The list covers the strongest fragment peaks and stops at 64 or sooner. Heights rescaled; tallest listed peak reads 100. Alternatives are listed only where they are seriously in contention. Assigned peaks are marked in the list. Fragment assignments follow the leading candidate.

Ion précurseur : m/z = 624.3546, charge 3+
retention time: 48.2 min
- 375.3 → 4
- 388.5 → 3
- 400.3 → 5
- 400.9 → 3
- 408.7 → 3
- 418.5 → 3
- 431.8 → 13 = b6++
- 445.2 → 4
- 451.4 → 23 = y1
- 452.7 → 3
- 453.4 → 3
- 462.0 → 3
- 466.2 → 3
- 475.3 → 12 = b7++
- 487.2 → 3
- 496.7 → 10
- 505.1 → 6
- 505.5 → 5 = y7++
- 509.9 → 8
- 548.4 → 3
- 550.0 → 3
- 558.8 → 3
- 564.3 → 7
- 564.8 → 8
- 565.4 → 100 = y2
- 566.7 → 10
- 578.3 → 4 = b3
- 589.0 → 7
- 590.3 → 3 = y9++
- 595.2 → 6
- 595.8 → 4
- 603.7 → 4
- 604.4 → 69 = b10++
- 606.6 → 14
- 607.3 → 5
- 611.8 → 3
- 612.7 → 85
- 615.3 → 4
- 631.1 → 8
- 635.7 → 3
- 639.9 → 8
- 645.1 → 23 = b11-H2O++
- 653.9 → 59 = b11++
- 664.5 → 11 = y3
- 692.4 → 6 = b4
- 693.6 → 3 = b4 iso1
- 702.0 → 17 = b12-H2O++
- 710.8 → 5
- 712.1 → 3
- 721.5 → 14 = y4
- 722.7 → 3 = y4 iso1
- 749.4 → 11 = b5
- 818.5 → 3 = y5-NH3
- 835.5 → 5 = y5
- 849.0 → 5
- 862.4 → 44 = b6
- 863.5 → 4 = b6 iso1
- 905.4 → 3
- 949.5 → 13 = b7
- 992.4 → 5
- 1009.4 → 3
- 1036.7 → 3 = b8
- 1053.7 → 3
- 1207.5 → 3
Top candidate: [+304.2071]-TATNGISSNGVNK[+304.2071]
Confidence in the match: 99%
Mods: a TMTpro tag on the N-terminus and a TMTpro tag on K13
Molecular formula: C66[13C]14H137N19[15N]4O27
Calculated monoisotopic mass: 1870.0405 Da
Share of listed intensity explained: 62%
Protein's organism: Mus musculus
Residues whose order the peaks leave open: T1-T3

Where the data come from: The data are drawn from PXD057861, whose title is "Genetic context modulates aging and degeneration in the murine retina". This sample is of Mus musculus origin. Sample details: material: retina; mixed conditions: nine mouse strains at 4, 12 and 18 months, both sexes, plus pooled carrier channel. Digestion of the proteins employed trypsin. Fragment spectra were generated by CID and measured on Orbitrap Eclipse. The fragment scans are low resolution (about ±0.5 m/z).